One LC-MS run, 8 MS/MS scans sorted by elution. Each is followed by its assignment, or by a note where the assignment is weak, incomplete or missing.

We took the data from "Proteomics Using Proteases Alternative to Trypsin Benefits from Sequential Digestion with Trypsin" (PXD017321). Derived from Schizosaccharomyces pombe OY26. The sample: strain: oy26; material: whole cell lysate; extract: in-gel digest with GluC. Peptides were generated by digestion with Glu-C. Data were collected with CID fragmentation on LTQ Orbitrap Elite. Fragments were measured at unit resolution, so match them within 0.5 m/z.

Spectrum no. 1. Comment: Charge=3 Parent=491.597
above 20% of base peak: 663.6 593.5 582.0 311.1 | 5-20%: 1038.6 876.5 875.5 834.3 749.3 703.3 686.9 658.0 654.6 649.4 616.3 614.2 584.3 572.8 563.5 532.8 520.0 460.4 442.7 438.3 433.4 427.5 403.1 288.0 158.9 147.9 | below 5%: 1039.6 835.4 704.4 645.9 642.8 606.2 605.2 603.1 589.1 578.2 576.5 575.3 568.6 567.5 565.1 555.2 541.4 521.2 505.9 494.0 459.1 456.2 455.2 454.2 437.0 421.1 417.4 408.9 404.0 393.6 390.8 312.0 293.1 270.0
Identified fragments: y1 +E 147.9; y2 +Y 311.1; y10^2 593.5; y11^2 +E 658.0; b2 +TG 158.9; b3 +E 288.0; b11^2 582.0; b12^2 +Y 663.6; y2-18 293.1; b3-18 270.0; b11-18^2 572.8
Candidates, best first:
1. TGEPRTPKPVVYE [fairly high, 95%]
Molecular formula: C66H105N17O21
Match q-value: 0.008
Measured neutral mass: 1471.769 Da

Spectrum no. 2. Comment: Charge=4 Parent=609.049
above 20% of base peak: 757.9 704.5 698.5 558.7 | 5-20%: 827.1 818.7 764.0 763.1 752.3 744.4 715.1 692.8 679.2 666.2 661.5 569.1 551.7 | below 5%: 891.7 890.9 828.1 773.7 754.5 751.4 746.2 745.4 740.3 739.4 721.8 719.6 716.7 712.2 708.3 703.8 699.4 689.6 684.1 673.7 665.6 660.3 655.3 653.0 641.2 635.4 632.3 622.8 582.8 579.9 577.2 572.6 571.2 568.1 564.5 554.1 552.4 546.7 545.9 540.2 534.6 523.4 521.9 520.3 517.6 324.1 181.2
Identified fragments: y11^2 684.1; y12^2 +A 719.6; y14^2 +QS 827.1; y18^3 704.5; b2 +YC(cam) 324.1; b4 +DT 540.2
Candidates, best first:
1. YC(cam)DTIKQSASASRRRVFVC(cam)E [fairly high, 90%]
Molecular formula: C101H165N33O33S2
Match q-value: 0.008
Measured neutral mass: 2432.167 Da

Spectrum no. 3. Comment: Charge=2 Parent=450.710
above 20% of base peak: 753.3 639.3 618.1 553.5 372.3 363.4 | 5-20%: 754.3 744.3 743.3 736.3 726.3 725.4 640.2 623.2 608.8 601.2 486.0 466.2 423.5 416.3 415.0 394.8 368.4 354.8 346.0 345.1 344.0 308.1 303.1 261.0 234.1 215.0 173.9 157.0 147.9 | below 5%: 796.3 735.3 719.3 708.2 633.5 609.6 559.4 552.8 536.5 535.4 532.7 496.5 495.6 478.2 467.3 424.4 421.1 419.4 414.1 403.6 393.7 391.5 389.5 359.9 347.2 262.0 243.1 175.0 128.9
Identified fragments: nothing assigned
Candidates, best first: no peptide assigned
Measured neutral mass: 899.405 Da

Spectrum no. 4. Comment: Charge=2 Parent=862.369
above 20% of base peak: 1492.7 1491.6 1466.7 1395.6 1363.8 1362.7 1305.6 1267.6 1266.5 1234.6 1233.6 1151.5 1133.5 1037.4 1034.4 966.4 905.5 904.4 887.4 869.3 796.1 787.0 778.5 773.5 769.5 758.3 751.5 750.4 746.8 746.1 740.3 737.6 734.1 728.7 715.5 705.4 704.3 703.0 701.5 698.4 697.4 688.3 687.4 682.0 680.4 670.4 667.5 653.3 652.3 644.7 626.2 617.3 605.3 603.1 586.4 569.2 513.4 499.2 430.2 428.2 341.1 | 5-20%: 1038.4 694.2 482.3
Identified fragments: nothing assigned
Candidates, best first: no reliable match
Measured neutral mass: 1722.723 Da

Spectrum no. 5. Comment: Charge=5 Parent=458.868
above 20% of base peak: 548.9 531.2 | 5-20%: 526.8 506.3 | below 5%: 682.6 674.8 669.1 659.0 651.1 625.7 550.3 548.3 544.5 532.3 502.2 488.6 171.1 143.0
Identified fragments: y18^3 674.8
Candidates, best first:
1. VAVAGRVLGLRTAGNKLRFYE [low, 60%]
Measured neutral mass: 2289.304 Da

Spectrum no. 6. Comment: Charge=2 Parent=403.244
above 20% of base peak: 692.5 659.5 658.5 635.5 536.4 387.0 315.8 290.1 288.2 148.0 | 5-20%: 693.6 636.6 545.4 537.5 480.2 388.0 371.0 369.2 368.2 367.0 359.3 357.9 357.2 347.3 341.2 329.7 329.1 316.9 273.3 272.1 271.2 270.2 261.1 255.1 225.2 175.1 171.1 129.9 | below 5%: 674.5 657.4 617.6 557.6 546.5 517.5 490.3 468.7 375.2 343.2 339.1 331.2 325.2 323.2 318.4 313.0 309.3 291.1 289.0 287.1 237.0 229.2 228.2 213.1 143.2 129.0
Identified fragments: y1 +E 148.0; y2 +L 261.1; y4 +KF 536.4; y5 +V 635.5; y6 +G 692.5; b2 +LG 171.1; b3 +V 270.2; b5 +KF 545.4; b6 +L 658.5; y6-18 674.5; a2 143.2; y4 iso1 537.5; b5 iso1 546.5; y5 iso1 636.6; b6 iso1 659.5; y6 iso1 693.6
Candidates, best first:
1. LGVKFLE [fairly high, 85%]
Molecular formula: C39H64N8O10
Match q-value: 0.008
Measured neutral mass: 804.473 Da

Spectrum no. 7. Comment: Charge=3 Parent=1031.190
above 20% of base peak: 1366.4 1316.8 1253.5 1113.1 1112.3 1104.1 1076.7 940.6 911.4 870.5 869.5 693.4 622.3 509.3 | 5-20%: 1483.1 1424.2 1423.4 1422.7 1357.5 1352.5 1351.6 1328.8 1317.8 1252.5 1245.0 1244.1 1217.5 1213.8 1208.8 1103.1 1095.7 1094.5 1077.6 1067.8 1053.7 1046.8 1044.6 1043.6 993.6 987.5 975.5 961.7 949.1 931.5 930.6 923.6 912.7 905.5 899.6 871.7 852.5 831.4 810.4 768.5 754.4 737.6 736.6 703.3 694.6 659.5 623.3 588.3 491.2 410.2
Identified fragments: nothing assigned
Candidates, best first: none found
Measured neutral mass: 3090.548 Da

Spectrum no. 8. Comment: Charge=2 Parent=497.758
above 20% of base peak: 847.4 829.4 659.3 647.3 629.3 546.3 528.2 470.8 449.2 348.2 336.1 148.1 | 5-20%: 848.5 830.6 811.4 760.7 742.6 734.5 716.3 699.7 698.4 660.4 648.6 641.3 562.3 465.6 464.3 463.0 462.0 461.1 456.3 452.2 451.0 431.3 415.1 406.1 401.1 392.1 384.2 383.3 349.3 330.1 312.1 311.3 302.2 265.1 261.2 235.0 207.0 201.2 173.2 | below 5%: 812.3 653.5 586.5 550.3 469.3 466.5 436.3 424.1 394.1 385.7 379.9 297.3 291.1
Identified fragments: y1 +E 148.1; y2 +L 261.2; y3 +S 348.2; y4 +T 449.2; y5 +L 562.3; y6 +P 659.3; b2 +AY 235.0; b3 +T 336.1; b5 +PL 546.3; b6 +T 647.3; b7 +S 734.5; b8 +L 847.4; y3-18 330.1; y4-18 431.3; y6-18 641.3; b5-18 528.2; b6-18 629.3; b7-18 716.3; b8-18 829.4; a2 207.0; y6 iso1 660.4; b8-18 iso1 830.6; b8 iso1 848.5
Candidates, best first:
1. AYTPLTSLE [high, 98%]
Molecular formula: C45H71N9O16
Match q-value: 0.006
Measured neutral mass: 993.501 Da